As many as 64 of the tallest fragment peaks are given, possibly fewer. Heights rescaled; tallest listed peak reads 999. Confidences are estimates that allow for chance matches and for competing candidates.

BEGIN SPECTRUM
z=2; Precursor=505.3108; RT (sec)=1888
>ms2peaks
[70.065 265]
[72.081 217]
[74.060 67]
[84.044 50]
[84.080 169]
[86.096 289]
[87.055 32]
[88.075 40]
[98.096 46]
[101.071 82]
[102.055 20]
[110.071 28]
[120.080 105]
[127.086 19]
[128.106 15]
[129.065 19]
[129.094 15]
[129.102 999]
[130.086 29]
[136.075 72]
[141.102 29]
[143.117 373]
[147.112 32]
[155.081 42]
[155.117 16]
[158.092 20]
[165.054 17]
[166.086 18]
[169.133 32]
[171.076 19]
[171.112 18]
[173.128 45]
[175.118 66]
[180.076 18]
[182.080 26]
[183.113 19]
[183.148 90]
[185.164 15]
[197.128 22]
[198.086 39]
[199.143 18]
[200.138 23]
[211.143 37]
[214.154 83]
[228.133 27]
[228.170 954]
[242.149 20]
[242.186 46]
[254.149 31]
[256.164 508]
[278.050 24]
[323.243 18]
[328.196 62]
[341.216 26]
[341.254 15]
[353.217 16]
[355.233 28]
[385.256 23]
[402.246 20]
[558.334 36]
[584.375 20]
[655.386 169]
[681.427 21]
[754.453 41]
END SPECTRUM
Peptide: [Carbamidomethyl]-VVVPGVVGAR [45%]
Observed mass: 1008.607 Da
Peak labels:
70.065 → imm. P
72.081 → imm. V
101.071 → GA-CO internal
127.086 → PG-CO internal
129.065 → GA internal
129.102 → a1
155.081 → PG internal
158.092 → y1-NH3
169.133 → VP-CO internal
175.118 → y1
197.128 → VP internal
199.143 → VV internal
228.133 → VGA internal
228.170 → a2
254.149 → VPG internal
256.164 → b2
328.196 → y7(2+)
353.217 → VVPG internal
355.233 → b3
402.246 → y4
558.334 → y6
655.386 → y7
754.453 → y8

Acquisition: Enzyme: trypsin. The experiment used HCD for fragmentation.